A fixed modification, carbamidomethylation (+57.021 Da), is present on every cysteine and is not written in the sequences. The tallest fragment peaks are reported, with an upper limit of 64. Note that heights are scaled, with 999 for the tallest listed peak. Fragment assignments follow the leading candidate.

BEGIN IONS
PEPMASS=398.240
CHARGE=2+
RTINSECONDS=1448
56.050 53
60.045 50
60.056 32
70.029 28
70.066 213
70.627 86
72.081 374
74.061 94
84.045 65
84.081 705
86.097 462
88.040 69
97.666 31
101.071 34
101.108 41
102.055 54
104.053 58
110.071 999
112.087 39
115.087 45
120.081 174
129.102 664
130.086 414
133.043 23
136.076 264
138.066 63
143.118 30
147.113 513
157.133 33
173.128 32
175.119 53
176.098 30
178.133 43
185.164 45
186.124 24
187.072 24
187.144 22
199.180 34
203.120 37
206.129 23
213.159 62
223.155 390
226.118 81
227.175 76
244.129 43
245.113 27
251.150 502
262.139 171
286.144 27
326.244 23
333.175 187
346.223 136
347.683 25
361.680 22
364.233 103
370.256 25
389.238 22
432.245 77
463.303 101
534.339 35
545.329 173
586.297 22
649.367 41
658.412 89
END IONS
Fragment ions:
72.081	Imm-V
84.081	Imm-K-NH3
86.097	Imm-L/I
101.108	Imm-K
110.071	Imm-H
129.102	y1-H2O
130.086	y1-NH3
147.113	y1
185.164	internal LV-CO
187.072	internal AN[+0.9840]
199.180	internal LL-CO
213.159	internal LV
223.155	a2
227.175	internal LL
244.129	y2-H2O
245.113	y2-NH3
251.150	b2
262.139	y2
326.244	internal LLV
333.175	y3
346.223	b3-H2O
364.233	b3
389.238	precursor-H2O²⁺
432.245	y4
463.303	b4
534.339	b5
545.329	y5
649.367	b6
658.412	y6
Possible peptides:
* HLLVAN[+0.9840]K: confident, 99%
Share of listed intensity explained: 77% | Cleavages seen: 6 of 6 | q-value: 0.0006 | Neutral mass: 794.465 Da | Residues whose order the peaks leave open: none

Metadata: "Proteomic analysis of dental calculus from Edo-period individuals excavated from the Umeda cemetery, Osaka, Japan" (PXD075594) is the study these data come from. Palaeoproteomic analysis of dental calculus from premodern commoners buried in an urban cemetery, used to identify dietary proteins and assess the accessibility of food items. Calculus from each individual was extracted separately, and EDTA and pellet fractions were analysed by LC-MS/MS alongside bone collagen stable isotope analysis. Recorded for this sample: organism: Homo sapiens; material: dental calculus (archaeological). Protease: trypsin. For these measurements the instrument was Q Exactive Plus and fragmentation was done by HCD.